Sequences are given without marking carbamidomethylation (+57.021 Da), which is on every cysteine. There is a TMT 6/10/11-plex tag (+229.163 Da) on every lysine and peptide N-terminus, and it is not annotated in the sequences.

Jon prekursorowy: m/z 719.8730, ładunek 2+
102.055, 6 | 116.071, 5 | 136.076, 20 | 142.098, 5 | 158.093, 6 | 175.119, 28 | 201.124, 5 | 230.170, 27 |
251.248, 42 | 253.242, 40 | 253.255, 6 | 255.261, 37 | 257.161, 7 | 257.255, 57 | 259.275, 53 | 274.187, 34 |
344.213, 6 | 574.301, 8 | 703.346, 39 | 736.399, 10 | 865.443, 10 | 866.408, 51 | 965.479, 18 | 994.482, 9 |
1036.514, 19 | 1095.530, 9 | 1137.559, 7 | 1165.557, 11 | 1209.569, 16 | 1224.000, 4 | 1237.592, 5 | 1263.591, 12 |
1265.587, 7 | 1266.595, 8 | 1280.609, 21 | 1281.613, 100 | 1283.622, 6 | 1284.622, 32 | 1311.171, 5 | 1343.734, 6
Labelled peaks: 175.119 y1 +R, 274.187 y2 +V, 736.399 y6, 865.443 y7 +E, 994.482 y8 +E, 1095.530 y9 +T, 344.213 b1 +N, 574.301 b3 +TE, 703.346 b4 +E, 866.408 b5 +Y, 965.479 b6 +V, 1036.514 b7 +A, 1165.557 b8 +E, 158.093 y1-17, 257.161 y2-17, 1137.559 a8, 102.055 E immonium, 136.076 Y immonium, 230.170 whole tag
Candidate sequences: {"NTEEYVAEVR": "near certain, 99%"}
PTMs: only the fixed ones
Calculated monoisotopic mass: 1437.7303 Da
Matched intensity: 41%
Bond coverage: 9 of 9
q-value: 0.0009
Order taken from the database: none

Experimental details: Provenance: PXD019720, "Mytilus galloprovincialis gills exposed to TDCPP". The sample was prepared from Mytilus galloprovincialis. enzyme=trypsin. The instrument in this experiment was LTQ Orbitrap Elite.